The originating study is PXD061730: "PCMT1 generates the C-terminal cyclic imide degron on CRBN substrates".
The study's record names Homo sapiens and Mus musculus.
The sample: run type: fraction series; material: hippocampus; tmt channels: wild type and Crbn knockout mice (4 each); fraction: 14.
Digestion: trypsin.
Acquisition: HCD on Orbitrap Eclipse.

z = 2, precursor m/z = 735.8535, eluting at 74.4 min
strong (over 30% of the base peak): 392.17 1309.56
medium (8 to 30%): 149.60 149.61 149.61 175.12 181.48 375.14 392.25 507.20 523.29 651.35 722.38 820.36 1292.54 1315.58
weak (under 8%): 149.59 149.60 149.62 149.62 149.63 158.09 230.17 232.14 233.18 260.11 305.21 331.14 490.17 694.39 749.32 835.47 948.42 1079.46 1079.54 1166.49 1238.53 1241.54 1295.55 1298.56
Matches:
  [+304.2071]-SMQAIEDC[+57.0215]GR | high
Modified residues: a TMTpro tag on the N-terminus and carbamidomethylation on C8; Calculated mass: 1469.6927 Da; Backbone bonds with an ion: 9 of 9; Protein's organism: Mus musculus; Observed mass: 1469.692 Da; Residues whose order the peaks leave open: none
Assigned peaks: y1 (175.12), y2 (232.14), y3 (392.17), y4 (507.20), y6 (749.32), y7 (820.36), y8 (948.42), y9 (1079.46), b1 (392.25), b2 (523.29), b3 (651.35), b4 (722.38), b5 (835.47), b7 (1079.54), y1-NH3 (158.09), y3-NH3 (375.14), y4-NH3 (490.17), a4 (694.39), int MQ (260.11), int MQA (331.14), cleaved tag (305.21)